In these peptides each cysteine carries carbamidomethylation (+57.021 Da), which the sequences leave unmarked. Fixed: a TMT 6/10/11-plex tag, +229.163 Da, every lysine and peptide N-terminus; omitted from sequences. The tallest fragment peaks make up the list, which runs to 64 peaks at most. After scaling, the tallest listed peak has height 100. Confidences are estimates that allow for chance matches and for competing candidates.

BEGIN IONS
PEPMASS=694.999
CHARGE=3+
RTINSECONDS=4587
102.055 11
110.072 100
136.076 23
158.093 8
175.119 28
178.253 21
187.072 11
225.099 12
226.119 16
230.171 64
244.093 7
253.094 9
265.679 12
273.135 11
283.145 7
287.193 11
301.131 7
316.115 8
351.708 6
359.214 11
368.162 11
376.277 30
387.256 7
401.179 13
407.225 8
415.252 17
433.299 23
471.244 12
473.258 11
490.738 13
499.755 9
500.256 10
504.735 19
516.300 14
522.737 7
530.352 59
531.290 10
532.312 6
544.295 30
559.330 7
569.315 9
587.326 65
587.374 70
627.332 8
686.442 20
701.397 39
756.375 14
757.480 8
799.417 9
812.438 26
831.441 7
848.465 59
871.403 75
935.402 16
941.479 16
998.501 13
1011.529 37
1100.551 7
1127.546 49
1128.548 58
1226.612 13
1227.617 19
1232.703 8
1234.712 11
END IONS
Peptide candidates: {"GQEM[+15.9949]EDHYFGIINER": "secure"}
Modified residues: oxidation on M4 | Molecular formula: C87[13C]4H136N23[15N]O30S | Theoretical neutral mass: 2081.9679 Da | Bonds covered: 9 of 14 | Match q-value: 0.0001 | Measured neutral mass: 2081.975 Da
Peak assignments: y1 = 175.119; y4 = 531.290; y6 = 701.397; y7 = 848.465; y8 = 1011.529; b1 = 287.193; b2 = 415.252; b3 = 544.295; b6 = 935.402; y1-NH3 = 158.093; y3-NH3 = 401.179; y7-NH3 = 831.441; b4-CH4SO = 627.332; b5-CH4SO = 756.375; b6-CH4SO = 871.403; a2 = 387.256; a3 = 516.300; internal-YFG = 368.162; immonium E = 102.055; immonium H = 110.072; immonium Y = 136.076; intact tag = 230.171

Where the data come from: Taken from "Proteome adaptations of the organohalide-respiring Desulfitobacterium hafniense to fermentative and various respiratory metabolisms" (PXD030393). The sample under study is from Desulfitobacterium hafniense DCB-2. Sample conditions: strain: DCB-2; material: cells; extract: OFF-Gel peptide fraction; fraction: 01. Proteolysis: trypsin. Spectra were acquired by HCD fragmentation; the instrument was Orbitrap Fusion Lumos.